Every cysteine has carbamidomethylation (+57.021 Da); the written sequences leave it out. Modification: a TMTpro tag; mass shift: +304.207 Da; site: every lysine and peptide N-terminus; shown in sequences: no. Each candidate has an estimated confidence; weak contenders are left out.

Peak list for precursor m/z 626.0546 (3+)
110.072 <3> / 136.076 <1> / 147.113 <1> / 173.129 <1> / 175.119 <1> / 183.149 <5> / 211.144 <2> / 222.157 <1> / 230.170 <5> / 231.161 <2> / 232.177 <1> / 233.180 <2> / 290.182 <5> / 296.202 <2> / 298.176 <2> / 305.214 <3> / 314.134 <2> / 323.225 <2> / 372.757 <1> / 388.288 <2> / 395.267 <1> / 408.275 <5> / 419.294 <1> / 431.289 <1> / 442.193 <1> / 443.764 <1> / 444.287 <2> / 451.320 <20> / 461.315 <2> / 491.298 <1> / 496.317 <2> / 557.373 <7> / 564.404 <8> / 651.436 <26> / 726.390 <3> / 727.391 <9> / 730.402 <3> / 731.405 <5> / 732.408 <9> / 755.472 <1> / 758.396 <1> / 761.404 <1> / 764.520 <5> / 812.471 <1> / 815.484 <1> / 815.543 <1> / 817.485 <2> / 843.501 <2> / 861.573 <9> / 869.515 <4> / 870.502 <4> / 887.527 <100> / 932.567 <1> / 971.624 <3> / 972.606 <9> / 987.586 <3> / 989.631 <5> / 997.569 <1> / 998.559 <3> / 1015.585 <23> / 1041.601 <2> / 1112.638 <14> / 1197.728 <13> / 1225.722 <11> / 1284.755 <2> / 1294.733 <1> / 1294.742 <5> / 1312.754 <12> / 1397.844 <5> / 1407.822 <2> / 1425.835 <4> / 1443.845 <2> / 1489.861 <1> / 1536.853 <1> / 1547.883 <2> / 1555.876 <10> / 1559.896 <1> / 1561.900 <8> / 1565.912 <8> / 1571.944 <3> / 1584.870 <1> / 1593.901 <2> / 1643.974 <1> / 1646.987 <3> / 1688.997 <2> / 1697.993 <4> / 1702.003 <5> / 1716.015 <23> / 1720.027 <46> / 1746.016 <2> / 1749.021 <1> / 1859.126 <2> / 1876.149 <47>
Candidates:
  RLPTDQPISIK (confidence 99%)
Modifications: only the fixed ones; Elemental formula: C72[13C]14H148N18[15N]4O23; Monoisotopic mass: 1875.1439 Da; Explained intensity: 63%; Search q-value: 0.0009; Protein: Laminin subunit alpha-2 (LAMA2, A0A9F5ICV6); Protein positions: 2108-2118; Species: Python bivittatus; Precursor neutral mass: 1875.142 Da
Peaks accounted for:
* 887.527 = b5
* 1876.149 = prec
* 651.436 = y3
* 1015.585 = b6
* 451.320 = y1
* 1112.638 = b7
* 1197.728 = a8
* 1312.754 = b9
* 1225.722 = b8
* 972.606 = y6-NH3
* 861.573 = y5
* 564.404 = y2
* 557.373 = b2-NH3
* 183.149 = internal LP-CO
* 764.520 = y4
* 989.631 = y6
* 1294.742 = b9-H2O
* 1397.844 = y10-H2O
* 869.515 = b5-H2O
* 870.502 = b5-NH3
* 1425.835 = b10
* 998.559 = b6-NH3
* 305.214 = cleaved tag
* 987.586 = a6
* 971.624 = y6-H2O
* 1284.755 = y9-H2O
* 211.144 = internal LP
* 1407.822 = b10-H2O
* 461.315 = b1
* 298.176 = internal PIS
* 231.161 = b1²⁺
* 314.134 = internal PTD
* 997.569 = b6-H2O
* 442.193 = internal PTDQ
* 755.472 = b4-NH3
* 431.289 = y5²⁺

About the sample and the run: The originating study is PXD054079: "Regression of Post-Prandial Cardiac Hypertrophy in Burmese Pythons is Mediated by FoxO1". Material from Python bivittatus was analysed. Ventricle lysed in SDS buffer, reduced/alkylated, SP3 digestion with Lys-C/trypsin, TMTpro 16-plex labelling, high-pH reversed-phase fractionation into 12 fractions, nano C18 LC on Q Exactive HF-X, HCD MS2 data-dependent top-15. Sample conditions: material: heart ventricle tissue; mixed: pooled feeding timepoints (TMT multiplex). Proteolysis was carried out with trypsin. Mass spectrometer: Q Exactive HF-X. Note that fragments of known charge are reported as if singly charged.